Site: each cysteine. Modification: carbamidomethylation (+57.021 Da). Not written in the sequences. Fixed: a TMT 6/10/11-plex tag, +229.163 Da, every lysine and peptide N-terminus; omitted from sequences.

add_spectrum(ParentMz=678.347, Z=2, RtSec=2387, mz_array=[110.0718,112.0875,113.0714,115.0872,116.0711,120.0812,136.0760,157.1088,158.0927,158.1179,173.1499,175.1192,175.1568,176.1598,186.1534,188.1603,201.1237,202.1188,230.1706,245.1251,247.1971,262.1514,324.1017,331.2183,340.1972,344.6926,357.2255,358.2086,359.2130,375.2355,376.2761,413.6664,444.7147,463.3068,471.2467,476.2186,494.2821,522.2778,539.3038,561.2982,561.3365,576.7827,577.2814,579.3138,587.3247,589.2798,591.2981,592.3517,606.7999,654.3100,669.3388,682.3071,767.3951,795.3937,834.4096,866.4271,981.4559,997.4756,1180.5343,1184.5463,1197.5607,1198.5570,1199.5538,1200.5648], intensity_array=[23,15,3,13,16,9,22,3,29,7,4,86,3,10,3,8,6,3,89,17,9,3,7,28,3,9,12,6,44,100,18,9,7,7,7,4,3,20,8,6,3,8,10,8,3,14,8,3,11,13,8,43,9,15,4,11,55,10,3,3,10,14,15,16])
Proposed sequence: EYCIADLSR
Match confidence: 0.99
PTMs: only the fixed ones | Elemental formula: C55[13C]4H95N14[15N]O19S | Theoretical neutral mass: 1354.6754 Da | Intensity explained: 68% | Backbone bonds with an ion: 8 of 8 | Source protein: Protein FRA10AC1 homolog (Fra10ac1, Q8BP78) | Taxon: Mus musculus | Neutral mass: 1354.679 Da
What each peak is: immonium R-NH3 at 112.0875, immonium Y at 136.0760, y1-H2O at 157.1088, y1-NH3 at 158.0927, y1 at 175.1192, internal LS at 201.1237, intact tag at 230.1706, y2-NH3 at 245.1251, y2 at 262.1514, internal YC at 324.1017, a1 at 331.2183, y3-H2O at 357.2255, y3-NH3 at 358.2086, b1 at 359.2130, y3 at 375.2355, a2 at 494.2821, b2 at 522.2778, y5 at 561.2982, a3 at 654.3100, precursor-H2O²⁺ at 669.3388, b3 at 682.3071, a4 at 767.3951, b4 at 795.3937, y7 at 834.4096, b5 at 866.4271, b6 at 981.4559, y8 at 997.4756

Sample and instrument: Species of origin: Mus musculus. The protease used was trypsin. Instrument = Q Exactive; fragmentation = HCD.